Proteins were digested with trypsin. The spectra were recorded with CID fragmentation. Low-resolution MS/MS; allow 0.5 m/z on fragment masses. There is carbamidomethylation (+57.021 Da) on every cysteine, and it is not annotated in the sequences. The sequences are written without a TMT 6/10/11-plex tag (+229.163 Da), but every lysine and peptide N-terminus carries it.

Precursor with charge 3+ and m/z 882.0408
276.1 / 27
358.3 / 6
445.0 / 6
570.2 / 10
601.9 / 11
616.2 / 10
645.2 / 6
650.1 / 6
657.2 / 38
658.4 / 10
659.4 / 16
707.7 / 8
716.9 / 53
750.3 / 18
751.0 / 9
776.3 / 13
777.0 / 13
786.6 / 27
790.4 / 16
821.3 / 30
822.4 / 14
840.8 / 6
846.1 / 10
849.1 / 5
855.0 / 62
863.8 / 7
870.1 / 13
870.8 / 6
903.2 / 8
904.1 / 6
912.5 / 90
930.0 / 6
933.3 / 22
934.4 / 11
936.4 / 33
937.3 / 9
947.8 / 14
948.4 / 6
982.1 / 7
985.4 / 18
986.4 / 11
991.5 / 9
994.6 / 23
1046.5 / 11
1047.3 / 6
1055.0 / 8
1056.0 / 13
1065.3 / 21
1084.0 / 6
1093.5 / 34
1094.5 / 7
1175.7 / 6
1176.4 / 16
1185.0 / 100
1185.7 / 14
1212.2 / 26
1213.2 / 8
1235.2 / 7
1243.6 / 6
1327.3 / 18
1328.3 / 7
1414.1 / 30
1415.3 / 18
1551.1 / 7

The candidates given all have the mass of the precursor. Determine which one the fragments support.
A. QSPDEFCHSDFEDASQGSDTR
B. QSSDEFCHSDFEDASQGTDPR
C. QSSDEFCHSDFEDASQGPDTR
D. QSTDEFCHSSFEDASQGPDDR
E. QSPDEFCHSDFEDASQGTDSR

Answer: A
In terms of matched b and y ions, the counts are 30 for A, 6 for B, 8 for C, 6 for D and 28 for E.

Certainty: very strong, 99%
Peak assignments: y2 at 276.1; b1 at 358.3; b2 at 445.0; b8 2+ at 616.2; y6-H2O at 645.2; b4 at 657.2; b4 isotope at 658.4; b9 2+ at 659.4; y13 2+ or b10-H2O 2+ at 707.7; b10 2+ at 716.9; y7 at 750.3; y14 2+ at 776.3; b11 2+ at 790.4; y8 at 821.3; y8 isotope at 822.4; b12 2+ at 855.0; b13-H2O 2+ at 903.2; b13 2+ at 912.5; y16 2+ at 930.0; b6 at 933.3; b6 isotope at 934.4; y9 at 936.4; y9 isotope at 937.3; b14 2+ at 947.8; y17-H2O 2+ at 985.4; b15 2+ at 991.5; y17 2+ at 994.6; b16-H2O 2+ at 1046.5; y10 at 1065.3; b17 2+ at 1084.0; b7 at 1093.5; b7 isotope at 1094.5; b19-NH3 2+ or b19-H2O 2+ at 1176.4; b19 2+ at 1185.0; y11 or b8-H2O at 1212.2; b20 2+ at 1235.2; y12 at 1327.3; y12 isotope at 1328.3